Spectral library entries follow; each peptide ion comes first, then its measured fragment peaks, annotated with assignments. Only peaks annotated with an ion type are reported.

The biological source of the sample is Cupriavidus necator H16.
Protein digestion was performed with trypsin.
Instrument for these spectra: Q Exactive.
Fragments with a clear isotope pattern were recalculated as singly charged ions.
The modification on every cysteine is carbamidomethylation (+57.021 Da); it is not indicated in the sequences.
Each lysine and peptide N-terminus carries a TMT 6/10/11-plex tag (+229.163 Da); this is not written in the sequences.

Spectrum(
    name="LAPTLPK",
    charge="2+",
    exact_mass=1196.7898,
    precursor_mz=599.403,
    mz=[181.098,199.109,230.172,252.136,270.146,315.261,343.256,376.278,386.298,414.293,473.331,584.399,586.415,612.394,687.462,697.485,707.468,725.478,784.515,855.552,1197.801],
    relInt=[4,3,81,2,3,26,51,15,10,44,80,2,8,12,4,7,2,12,34,13,100],
    assignment=["int PT-H2O","int PT","tag ion","int APT-H2O","int APT","a(1)","b(1)","y(1)","a(2)","b(2)","y(2)","a(4)","y(3)","b(4)","y(4)","a(5)","b(5)-H2O","b(5)","y(5)","y(6)","prec"]
)
Confidence: almost certain

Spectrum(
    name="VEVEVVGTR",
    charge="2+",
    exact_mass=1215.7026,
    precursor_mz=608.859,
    mz=[102.056,112.088,158.093,175.120,230.172,301.245,316.164,329.240,458.283,531.328,557.354,686.402,759.440,785.469,884.530,888.477,941.549],
    relInt=[5,9,13,32,100,16,7,16,12,8,6,59,6,32,6,13,5],
    assignment=["Imm-E","Imm-R-NH3","y(1)-NH3","y(1)","tag ion","a(1)","y(3)-NH3","b(1)","b(2)","y(5)","b(3)","b(4)","y(7)","b(5)","b(6)","y(8)","b(7)"]
)
Confidence: almost certain

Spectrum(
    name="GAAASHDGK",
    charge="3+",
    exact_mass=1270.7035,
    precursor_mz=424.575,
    mz=[110.072,197.105,225.100,230.172,253.095,287.193,330.236,358.231,376.278,401.273,429.268,433.299,472.308,500.305,548.326,559.342,569.326,587.337,685.387,696.403,724.399,772.416,839.425],
    relInt=[100,3,4,31,6,4,4,12,12,5,29,40,6,35,35,11,12,29,15,4,2,3,6],
    assignment=["Imm-H","int SH-CO","int SH","tag ion","int HD","b(1)","a(2)","b(2)","y(1)","a(3)","b(3)","y(2)","a(4)","b(4)","y(3)","a(5)","b(5)-H2O","b(5)","y(4)","a(6)","b(6)","y(5)","b(7)"]
)
Confidence: almost certain